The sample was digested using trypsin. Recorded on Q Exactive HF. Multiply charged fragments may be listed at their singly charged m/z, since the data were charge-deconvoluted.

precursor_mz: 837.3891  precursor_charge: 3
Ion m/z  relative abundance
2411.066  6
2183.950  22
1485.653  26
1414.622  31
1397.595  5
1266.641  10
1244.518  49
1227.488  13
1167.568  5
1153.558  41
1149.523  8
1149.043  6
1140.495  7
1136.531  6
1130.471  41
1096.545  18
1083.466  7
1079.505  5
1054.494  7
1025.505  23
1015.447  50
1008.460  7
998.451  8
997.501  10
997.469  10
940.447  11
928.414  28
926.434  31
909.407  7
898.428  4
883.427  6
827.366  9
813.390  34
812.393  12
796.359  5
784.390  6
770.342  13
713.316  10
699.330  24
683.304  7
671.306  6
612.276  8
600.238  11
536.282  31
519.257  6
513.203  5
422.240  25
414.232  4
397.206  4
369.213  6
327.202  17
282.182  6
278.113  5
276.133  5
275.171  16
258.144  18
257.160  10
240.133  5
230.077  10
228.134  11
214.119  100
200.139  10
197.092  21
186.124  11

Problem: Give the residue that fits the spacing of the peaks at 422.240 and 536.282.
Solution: Delta = 114.042; match: asparagine (N) (residue mass 114.043).

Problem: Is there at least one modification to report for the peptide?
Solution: No, nothing to report.

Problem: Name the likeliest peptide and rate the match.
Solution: VNLSSSSHNVAGLNDSDNYNFQK
Confidence: confident, 99%

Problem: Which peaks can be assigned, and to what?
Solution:
b2: 214.119
y8: 1015.447
y10: 1244.518
b12: 1153.558
y9: 1130.471
y6: 813.390
y4: 536.282
y12: 1414.622
b9: 926.434
y7: 928.414
y13: 1485.653
y3: 422.240
b10: 1025.505
y20: 2183.950
b2-NH3: 197.092
y2-NH3: 258.144
b11: 1096.545
b3: 327.202
y2: 275.171
y10-NH3: 1227.488
b8: 812.393
internal NL: 228.134
a2: 186.124
b13: 1266.641
y2-H2O: 257.160
internal NL-CO: 200.139
a10: 997.501
internal ND: 230.077
b9-NH3: 909.407
y20-H2O 2+: 1083.466
b12-NH3: 1136.531
y22: 2411.066
a8: 784.390
y4-NH3: 519.257
y6-NH3: 796.359
internal NY: 278.113
y12-NH3: 1397.595
internal FQ: 276.133
b11-NH3: 1079.505
b4-NH3: 397.206
b4: 414.232

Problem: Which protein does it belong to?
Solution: WW domain-containing oxidoreductase (BJF96_g8379, A0AA44WFS7), residues 170 to 192; the same sequence is also encoded elsewhere (other genes: 1).

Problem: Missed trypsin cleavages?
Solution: No.

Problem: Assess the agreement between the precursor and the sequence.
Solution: The deviation from the calculated m/z of 837.3896 is -0.6 ppm.

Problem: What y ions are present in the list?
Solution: y2, y3, y4, y6, y7, y8, y9, y10, y12, y13, y20 and y22.